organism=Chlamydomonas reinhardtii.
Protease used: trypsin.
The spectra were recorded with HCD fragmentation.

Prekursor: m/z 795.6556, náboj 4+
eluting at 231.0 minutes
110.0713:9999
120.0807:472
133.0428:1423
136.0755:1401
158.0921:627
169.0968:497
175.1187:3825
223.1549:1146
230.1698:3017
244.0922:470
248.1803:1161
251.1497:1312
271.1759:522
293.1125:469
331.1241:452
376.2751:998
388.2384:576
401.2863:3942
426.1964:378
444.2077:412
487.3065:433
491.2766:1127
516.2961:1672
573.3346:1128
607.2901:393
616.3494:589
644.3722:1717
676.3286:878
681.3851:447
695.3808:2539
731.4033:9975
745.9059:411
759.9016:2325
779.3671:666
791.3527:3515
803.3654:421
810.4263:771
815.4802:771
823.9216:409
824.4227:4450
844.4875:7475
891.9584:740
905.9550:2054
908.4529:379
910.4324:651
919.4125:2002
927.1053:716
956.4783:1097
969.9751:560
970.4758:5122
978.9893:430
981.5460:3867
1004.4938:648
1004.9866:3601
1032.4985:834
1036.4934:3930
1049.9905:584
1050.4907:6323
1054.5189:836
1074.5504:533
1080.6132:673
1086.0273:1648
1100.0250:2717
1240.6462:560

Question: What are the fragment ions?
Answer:
175.1187 → y(1) +R
401.2863 → y(3) +LL
573.3346 → y(5) +GD
644.3722 → y(6) +A
731.4033 → y(7) +S
844.4875 → y(8) +L
981.5460 → y(9) +H
491.2766 → y(9)(2+)
1080.6132 → y(10) +V
1240.6462 → y(11) +C(+57.02)
1074.5504 → y(16)(2+)
388.2384 → b(2) +(+229.16)-GT
516.2961 → b(3) +Q
676.3286 → b(4) +C(+57.02)
791.3527 → b(5) +D
919.4125 → b(6) +Q
1032.4985 → b(7) +I
695.3808 → b(8)(2+) +K(+229.16)
759.9016 → b(9)(2+) +E
824.4227 → b(10)(2+) +E
905.9550 → b(11)(2+) +Y
970.4758 → b(12)(2+) +E
1050.4907 → b(13)(2+) +C(+57.02)
1100.0250 → b(14)(2+) +V
779.3671 → b(15)(3+) +H
927.1053 → b(20)(3+)
158.0921 → y(1)-17
271.1759 → y(2)-17
223.1549 → HL-28 internal
244.0922 → DQ internal
251.1497 → HL internal
293.1125 → EY internal
331.1241 → SAGD internal
487.3065 → K(+229.16)E internal
616.3494 → K(+229.16)EE internal
110.0713 → imm. H
133.0428 → imm. C(cam)
136.0755 → imm. Y
230.1698 → cleaved tag

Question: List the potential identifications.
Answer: (+229.16)-GTQC(+57.02)DQIK(+229.16)EEYEC(+57.02)VHLSAGDLLR
P(correct): 0.99

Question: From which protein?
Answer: adenylate kinase (CHLRE_01g029750v5, A0A2K3E6L7), residues 514 to 536.

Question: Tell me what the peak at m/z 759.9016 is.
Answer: m/z 759.9016 represents b(9)(2+), namely the first 9 residues (GTQCDQIKE), charge 2+.

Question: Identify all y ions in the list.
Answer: y1, y3, y5, y6, y7, y8, y9, y10, y11 and y16.

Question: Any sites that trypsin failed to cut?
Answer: It contains 1, located after K8.